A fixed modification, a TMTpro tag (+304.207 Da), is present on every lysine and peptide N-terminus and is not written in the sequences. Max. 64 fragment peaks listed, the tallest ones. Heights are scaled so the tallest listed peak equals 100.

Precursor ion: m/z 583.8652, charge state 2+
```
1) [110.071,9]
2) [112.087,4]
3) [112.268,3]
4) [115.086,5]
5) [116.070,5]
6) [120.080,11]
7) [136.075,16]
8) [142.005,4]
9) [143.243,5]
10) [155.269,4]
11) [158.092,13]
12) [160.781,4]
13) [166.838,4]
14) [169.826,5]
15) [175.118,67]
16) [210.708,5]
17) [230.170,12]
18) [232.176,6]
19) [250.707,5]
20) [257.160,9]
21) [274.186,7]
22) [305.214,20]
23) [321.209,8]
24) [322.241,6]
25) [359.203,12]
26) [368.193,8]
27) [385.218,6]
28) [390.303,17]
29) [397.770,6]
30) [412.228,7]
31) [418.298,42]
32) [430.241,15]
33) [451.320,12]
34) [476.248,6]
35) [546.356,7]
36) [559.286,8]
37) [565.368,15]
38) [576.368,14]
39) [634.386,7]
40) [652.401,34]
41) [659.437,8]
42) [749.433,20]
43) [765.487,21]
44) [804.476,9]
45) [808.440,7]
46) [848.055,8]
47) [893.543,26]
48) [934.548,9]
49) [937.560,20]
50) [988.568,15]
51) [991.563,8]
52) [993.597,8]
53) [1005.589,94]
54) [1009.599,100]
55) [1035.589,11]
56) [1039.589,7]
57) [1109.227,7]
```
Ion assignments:
175.118 y1 +R
274.186 y2 +V
749.433 y6
418.298 b1 +I
565.368 b2 +F
652.401 b3 +S
765.487 b4 +L
893.543 b5 +Q
158.092 y1-NH3
257.160 y2-NH3
385.218 y3-NH3
634.386 b3-H2O
390.303 a1
476.248 internal FSLQ
112.087 immonium R-NH3
120.080 immonium F
305.214 cleaved tag
Hits: {"IFSLQVR": "95%"}
PTMs: only the fixed ones
Monoisotopic mass: 1165.7144 Da
Mass error: +1.3 ppm
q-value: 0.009
Precursor neutral mass: 1165.716 Da
Stretches of unproven order: none

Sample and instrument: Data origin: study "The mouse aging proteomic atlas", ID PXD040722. This sample is of Mus musculus origin. Recorded for this sample: strain: C57BL/6J; genotype: wild type; mixed in run: ages 6, 15, 24 and 30 months. The peptides result from digestion with trypsin. The experiment used Orbitrap Fusion Lumos as its mass spectrometer.